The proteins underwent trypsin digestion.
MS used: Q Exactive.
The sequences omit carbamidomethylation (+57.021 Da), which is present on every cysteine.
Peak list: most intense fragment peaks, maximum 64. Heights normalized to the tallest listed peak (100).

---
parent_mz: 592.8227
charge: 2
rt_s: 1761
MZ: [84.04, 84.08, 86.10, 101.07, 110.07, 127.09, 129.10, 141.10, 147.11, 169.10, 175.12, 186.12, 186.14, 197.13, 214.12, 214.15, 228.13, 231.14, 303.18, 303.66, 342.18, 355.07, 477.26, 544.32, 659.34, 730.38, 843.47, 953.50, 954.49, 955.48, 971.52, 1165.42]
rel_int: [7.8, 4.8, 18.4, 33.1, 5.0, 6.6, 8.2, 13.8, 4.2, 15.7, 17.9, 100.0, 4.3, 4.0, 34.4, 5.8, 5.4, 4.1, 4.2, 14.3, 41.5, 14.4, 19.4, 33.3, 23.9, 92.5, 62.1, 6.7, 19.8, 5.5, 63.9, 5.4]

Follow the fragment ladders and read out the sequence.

The precursor at m/z 592.8227 with charge 2+ has a neutral mass of 1183.631 Da.

y ions, from the C-terminus, starting at water plus a proton (19.018):
y1 175.12: +156.10 = R
y2 303.18: +128.06 = Q
y4 544.32: +241.14 = maybe L/I + Q; order not shown
y5 659.34: +115.02 = D
y6 730.38: +71.04 = A
y7 843.47: +113.09 = L/I
y8 971.52: +128.05 = Q
MH+ minus the last y ion: 213.12 = maybe G + R, or N + V; order not shown

Take a proton (1.007) as the start and read the b series from the N-terminus:
b2 214.12: +213.11 = maybe G + R, or N + V; order not shown
b3 342.18: +128.06 = Q

Sequence with mass gaps: [213.11 Da]QLAD[241.14 Da]QR. L = Leu or Ile.

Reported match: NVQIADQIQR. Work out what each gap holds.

- NV: calculated 213.111, observed 213.11
- QI: calculated 241.143, observed 241.14
Its calculated mass is 1183.631 Da, and the precursor gives 1183.631.

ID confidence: 99%
Peak labels: y1 +R (175.12), y2 +Q (303.18), y4 +QI (544.32), y5 +D (659.34), y6 +A (730.38), y7 +I (843.47), y8 +Q (971.52), b2 +NV (214.12), b3 +Q (342.18), y8-H2O (953.50), y8-NH3 (954.49), y8-H2O 2+ (477.26), a2 (186.12), int VQ (228.13), imm(Q-NH3) (84.04), imm(L/I) (86.10), imm(Q) (101.07)